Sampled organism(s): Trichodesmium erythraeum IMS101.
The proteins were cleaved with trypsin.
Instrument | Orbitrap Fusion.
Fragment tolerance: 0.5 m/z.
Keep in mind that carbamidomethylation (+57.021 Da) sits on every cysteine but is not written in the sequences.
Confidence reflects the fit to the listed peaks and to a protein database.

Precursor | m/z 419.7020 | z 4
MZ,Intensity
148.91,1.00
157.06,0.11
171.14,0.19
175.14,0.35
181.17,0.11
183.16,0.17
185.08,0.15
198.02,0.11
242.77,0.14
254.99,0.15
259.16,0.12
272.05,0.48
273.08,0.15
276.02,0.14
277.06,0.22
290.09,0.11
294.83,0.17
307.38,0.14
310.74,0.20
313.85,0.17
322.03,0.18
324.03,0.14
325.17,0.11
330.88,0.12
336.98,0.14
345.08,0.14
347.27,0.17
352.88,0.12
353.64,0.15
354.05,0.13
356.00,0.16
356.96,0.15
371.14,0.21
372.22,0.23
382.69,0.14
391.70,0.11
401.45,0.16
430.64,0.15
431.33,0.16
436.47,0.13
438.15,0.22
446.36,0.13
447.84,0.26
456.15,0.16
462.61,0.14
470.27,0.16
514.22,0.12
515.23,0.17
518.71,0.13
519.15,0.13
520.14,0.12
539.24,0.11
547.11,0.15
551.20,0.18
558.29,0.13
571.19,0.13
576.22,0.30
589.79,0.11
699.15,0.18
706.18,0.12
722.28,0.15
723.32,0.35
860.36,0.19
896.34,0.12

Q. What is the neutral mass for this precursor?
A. 1674.779 Da, found by subtracting 1.00728 from the m/z and multiplying the difference by 4.

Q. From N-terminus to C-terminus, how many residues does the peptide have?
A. 14 residues long.

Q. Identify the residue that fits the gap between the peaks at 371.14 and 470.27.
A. The gap comes to 99.13. The residue that fits is valine (V), residue mass 99.07.

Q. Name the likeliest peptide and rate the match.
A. KLEVEGCHFNDATR
How sure: 0.99

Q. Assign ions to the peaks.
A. y1 at 175.14 | y3 at 347.27 | y5 at 576.22 | y6 at 723.32 | y7 at 860.36 | y7^2+ at 430.64 | y9^2+ at 539.24 | b3 at 371.14 | b4 at 470.27 | y1-H2O at 157.06 | y2-NH3 at 259.16 | y5-H2O at 558.29

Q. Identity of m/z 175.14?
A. The peak at m/z 175.14 is the ion y1, which here means the last residue (R), charge 1+.

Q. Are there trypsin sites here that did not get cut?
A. 1: after K1.